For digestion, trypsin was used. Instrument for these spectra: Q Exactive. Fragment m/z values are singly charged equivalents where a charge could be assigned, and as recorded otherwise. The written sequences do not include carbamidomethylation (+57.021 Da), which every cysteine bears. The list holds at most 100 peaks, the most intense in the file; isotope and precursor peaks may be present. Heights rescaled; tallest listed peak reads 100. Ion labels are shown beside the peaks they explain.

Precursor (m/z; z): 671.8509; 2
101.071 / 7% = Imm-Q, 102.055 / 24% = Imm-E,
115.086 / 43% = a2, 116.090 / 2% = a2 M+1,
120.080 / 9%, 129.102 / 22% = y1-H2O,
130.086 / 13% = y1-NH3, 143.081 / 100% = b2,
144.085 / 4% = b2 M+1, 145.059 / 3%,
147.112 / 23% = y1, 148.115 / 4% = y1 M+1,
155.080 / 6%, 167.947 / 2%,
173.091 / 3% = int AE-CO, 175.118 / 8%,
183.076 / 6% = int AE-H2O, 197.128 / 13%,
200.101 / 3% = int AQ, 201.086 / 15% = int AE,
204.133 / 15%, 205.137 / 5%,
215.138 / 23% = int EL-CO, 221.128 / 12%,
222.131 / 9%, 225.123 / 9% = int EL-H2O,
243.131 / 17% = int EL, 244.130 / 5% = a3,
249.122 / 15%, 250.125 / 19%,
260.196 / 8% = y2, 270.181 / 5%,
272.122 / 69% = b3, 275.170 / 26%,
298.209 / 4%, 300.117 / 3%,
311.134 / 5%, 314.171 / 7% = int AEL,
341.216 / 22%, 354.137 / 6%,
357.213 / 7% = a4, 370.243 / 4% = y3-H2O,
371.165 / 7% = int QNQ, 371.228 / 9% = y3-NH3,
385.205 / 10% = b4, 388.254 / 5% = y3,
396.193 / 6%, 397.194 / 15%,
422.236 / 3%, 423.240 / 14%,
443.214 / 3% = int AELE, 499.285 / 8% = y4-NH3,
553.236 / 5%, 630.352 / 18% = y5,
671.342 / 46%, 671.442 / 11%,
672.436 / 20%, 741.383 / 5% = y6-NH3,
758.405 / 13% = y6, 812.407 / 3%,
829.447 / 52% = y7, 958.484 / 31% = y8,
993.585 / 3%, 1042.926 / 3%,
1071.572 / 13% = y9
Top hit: AAELEAQNQQLK
Est. probability: 99%
Explained intensity: 65%; Bond coverage: 9 of 11; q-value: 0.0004